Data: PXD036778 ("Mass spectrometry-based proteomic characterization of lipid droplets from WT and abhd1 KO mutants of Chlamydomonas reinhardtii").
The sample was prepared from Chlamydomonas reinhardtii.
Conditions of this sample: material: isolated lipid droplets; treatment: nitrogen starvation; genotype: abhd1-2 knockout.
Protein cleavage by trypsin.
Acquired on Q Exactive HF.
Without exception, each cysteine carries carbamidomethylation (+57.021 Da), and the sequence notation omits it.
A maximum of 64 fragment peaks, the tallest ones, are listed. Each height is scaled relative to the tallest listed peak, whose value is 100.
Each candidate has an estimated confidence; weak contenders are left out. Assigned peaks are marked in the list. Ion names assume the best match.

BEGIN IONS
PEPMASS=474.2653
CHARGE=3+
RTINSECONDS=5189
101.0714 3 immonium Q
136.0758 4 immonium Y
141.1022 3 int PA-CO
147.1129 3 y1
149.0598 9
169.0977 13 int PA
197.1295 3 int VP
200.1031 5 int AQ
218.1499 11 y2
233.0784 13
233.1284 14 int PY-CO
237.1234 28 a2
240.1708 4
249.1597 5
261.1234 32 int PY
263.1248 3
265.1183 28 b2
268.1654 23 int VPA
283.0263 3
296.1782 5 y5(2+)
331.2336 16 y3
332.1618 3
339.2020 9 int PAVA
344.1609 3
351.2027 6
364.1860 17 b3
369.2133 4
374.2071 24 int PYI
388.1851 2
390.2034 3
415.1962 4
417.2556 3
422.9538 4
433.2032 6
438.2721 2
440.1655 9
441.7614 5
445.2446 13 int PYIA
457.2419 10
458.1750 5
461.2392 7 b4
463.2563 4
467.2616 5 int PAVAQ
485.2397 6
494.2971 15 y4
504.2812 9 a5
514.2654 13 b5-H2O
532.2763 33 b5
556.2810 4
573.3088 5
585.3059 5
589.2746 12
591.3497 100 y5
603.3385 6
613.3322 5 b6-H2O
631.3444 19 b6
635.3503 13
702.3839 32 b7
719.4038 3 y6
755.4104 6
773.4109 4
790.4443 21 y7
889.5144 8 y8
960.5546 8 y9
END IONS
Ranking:
1. TYVPAVAQPYIAK: firm, 99%
Modifications: none
Chemical formula: C68H105N15O18
Calculated mass: 1419.7762 Da
Explained intensity: 76%
Bonds covered: 11 of 12
Protein match: Uncharacterized protein (CHLRE_09g405500v5, A0A2K3DF70)
Residues: 38-50
Organism: Chlamydomonas reinhardtii
Observed mass: 1419.774 Da
Stretches of unproven order: T1-Y2